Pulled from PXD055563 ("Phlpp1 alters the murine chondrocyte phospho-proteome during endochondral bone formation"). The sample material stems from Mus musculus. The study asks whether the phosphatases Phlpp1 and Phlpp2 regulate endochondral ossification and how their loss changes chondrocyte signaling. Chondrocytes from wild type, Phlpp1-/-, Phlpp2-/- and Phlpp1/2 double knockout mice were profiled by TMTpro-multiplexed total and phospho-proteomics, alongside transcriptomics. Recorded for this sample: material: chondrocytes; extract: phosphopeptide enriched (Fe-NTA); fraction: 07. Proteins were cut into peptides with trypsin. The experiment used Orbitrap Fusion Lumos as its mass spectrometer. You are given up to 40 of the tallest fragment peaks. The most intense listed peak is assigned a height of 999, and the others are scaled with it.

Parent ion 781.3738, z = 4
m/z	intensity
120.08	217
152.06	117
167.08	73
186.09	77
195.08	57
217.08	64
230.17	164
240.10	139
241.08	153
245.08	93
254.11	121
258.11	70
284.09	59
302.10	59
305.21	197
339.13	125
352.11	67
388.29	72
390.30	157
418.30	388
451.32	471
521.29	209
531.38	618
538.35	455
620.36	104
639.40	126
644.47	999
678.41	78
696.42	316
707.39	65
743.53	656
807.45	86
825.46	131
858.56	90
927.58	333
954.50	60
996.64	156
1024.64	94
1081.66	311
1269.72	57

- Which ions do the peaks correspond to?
  451.32  y1 +K[+304.2071]
538.35  y2 +S
639.40  y3 +T
696.42  y4 +G
825.46  y5 +E
954.50  y6 +E
418.30  b1 +[+304.2071]-I
531.38  b2 +L
644.47  b3 +L
743.53  b4 +V
858.56  b5 +D
678.41  y4-18
807.45  y5-18
927.58  b6-98
1024.64  b7-98
1081.66  b8-98
1269.72  b10-98
390.30  a1
217.08  ED-28 internal
240.10  EQ-18 internal
245.08  ED internal
258.11  EQ internal
284.09  DGE-18 internal
302.10  DGE internal
305.21  intact tag

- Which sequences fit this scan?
  [+304.2071]-ILLVDS[+79.9663]PGMGDGEDEQQEEGTSK[+304.2071] (very strong)

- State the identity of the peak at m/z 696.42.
  The signal at m/z 696.42 is annotated y4: the last 4 residues (GTSK), charge 1+.